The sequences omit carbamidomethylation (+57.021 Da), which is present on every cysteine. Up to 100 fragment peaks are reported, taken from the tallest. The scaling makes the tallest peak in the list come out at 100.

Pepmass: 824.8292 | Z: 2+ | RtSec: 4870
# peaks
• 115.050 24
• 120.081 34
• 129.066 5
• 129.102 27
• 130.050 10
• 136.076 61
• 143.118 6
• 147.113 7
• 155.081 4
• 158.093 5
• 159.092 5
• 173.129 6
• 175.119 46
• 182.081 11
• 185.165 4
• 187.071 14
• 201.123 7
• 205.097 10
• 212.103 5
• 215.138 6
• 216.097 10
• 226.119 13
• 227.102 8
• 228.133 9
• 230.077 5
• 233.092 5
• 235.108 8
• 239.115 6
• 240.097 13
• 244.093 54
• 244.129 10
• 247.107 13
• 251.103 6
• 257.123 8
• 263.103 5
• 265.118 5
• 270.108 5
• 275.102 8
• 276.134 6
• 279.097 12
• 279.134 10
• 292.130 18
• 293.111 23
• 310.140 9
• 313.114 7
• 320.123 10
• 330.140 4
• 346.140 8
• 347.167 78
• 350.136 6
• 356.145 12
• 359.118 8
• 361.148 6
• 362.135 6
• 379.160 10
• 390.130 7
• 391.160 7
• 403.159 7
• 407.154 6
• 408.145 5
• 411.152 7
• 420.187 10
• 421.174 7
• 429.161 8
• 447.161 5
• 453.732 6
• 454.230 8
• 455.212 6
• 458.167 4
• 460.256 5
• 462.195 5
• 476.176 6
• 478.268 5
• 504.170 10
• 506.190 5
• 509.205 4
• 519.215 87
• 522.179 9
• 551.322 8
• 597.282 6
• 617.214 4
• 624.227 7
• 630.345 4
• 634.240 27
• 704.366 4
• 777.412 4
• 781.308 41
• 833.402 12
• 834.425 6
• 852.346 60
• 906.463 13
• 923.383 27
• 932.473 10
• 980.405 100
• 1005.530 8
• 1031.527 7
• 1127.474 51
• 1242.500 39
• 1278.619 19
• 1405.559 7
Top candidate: GGEYDFGAAFDGDGDR (firm)
Modifications: none
Share of listed intensity explained: 66%
Cleavages seen: 13 of 15
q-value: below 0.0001
Source protein: Phosphoglucomutase-1 (pgm1, Q7SXW7)
Position in protein: 277-292
Organism: Danio rerio
Matched peaks: 115.050 -> b2; 120.081 -> F immonium; 129.066 -> internal GA; 136.076 -> Y immonium; 158.093 -> y1-NH3; 175.119 -> y1; 187.071 -> internal GE; 205.097 -> internal FG; 216.097 -> a3; 230.077 -> internal GDG; 235.108 -> internal DF-CO; 244.093 -> b3; 251.103 -> internal YD-CO; 263.103 -> internal DF; 265.118 -> internal EY-CO; 275.102 -> internal EY-H2O; 276.134 -> internal FGA; 279.097 -> internal YD; 293.111 -> internal EY; 320.123 -> internal DFG; 330.140 -> y3-NH3; 347.167 -> y3; 350.136 -> internal GEY; 379.160 -> a4; 391.160 -> internal DFGA; 407.154 -> b4; 462.195 -> y4; 504.170 -> b5-H2O; 519.215 -> y5; 522.179 -> b5; 617.214 -> y6-NH3; 634.240 -> y6; 781.308 -> y7; 852.346 -> y8; 923.383 -> y9; 980.405 -> y10; 1127.474 -> y11; 1242.500 -> y12; 1405.559 -> y13

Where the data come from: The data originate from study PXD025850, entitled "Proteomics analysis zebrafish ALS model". The sample was sourced from Danio rerio. The sample: material: whole larvae; time: 6 days post fertilization. Proteins were digested with trypsin. These spectra were measured on Q Exactive.